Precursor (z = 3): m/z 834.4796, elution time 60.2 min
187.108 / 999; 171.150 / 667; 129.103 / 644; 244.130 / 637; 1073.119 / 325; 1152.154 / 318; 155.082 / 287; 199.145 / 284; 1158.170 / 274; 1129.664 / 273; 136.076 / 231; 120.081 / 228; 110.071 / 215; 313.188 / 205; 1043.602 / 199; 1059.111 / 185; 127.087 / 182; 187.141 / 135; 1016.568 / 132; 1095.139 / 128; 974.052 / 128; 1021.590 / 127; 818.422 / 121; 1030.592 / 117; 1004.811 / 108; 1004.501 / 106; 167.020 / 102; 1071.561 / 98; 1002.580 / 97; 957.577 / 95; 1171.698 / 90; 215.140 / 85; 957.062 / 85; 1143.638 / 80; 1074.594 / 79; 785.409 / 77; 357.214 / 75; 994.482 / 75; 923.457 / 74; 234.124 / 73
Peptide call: VVNFESDKLKAVKGFRNVIIGPA (strong)
Modifications: none; Formula: C115H189N31O31; Theoretical neutral mass: 2500.4166 Da; Share of listed intensity explained: 65%; Backbone bonds with an ion: 9 of 22; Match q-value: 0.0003; Species: Homo sapiens; Order not shown by the fragments: E5-V12, G14-V18, P22-A23
Assignments:
- 187.108: y2
- 171.150: a2
- 244.130: y3
- 1073.119: b19^2+
- 1152.154: y21^2+
- 155.082: int. GP
- 199.145: b2
- 1158.170: b21^2+
- 1129.664: b20^2+
- 120.081: imm F
- 313.188: b3
- 1043.602: y10
- 127.087: int. GP-CO
- 1016.568: b18^2+
- 1095.139: y20^2+
- 1021.590: y19^2+
- 1171.698: y11
- 1143.638: y21-NH3^2+
- 357.214: y4

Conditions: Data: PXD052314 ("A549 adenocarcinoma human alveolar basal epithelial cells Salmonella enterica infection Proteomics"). The study's record names Escherichia coli and Homo sapiens. Conditions of this sample: strain: A549; material: cells. The peptides were measured without protease digestion. Instrument: Orbitrap Exploris 480 (fragmentation by HCD).